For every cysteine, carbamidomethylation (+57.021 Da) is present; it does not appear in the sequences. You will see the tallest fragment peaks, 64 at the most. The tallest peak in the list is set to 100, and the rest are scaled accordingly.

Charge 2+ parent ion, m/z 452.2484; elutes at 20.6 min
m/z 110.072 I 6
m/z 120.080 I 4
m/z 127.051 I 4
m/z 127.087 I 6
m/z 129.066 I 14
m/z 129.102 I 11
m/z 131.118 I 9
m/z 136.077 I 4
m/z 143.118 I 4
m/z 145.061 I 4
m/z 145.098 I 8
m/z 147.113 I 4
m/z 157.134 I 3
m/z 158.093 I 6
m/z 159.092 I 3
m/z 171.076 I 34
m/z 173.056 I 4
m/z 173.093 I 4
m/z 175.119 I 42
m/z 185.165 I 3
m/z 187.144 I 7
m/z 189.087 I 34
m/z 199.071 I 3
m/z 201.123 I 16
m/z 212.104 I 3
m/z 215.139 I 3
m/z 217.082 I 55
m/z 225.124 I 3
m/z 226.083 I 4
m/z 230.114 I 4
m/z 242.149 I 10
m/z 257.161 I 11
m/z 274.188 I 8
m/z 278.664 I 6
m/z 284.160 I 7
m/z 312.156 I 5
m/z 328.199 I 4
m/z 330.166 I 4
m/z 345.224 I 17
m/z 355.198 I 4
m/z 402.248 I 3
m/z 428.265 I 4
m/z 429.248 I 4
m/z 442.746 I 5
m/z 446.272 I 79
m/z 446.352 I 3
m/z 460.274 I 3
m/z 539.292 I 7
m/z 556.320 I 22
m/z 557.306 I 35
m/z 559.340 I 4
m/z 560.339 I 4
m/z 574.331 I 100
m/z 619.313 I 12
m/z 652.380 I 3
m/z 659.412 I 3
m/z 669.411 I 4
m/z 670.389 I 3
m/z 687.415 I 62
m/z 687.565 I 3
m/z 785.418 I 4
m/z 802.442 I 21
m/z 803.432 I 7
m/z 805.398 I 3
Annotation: 145.098 is int(TA-CO) | 158.093 is y1-NH3 | 173.093 is int(TA) | 175.119 is y1 | 189.087 is a2 | 199.071 is b2-H2O | 212.104 is int(QT-H2O) | 217.082 is b2 | 230.114 is int(QT) | 242.149 is int(IQ) | 257.161 is y2-NH3 | 274.188 is y2 | 278.664 is y5-H2O^2 | 312.156 is b3-H2O | 328.199 is y3-NH3 | 330.166 is b3 | 345.224 is y3 | 428.265 is y4-H2O | 429.248 is y4-NH3 | 446.272 is y4 | 556.320 is y5-H2O | 557.306 is y5-NH3 | 574.331 is y5 | 669.411 is y6-H2O | 670.389 is y6-NH3 | 687.415 is y6 | 785.418 is y7-NH3 | 802.442 is y7
Peptide matches:
  TDIQTAVR (confidence 0.99)
Modifications: none; Chemical formula: C37H66N12O14; Theoretical neutral mass: 902.4821 Da; Intensity explained: 72%; Backbone bonds with an ion: 7 of 7; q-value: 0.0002; Protein match: Prosaposin (PSAP, P07602); Protein's organism: Homo sapiens; Termini: one end was not made by the enzyme; Order not fixed by the main ion series: none

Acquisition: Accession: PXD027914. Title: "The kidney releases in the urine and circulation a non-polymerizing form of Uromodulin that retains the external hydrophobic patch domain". Derived from Homo sapiens. Conditions of this sample: material: urine; method: Orbitrap Exploris 480, FAIMS 3 compensation voltages, 180 min gradient. The peptides come from proteins digested with trypsin. Fragmentation = HCD.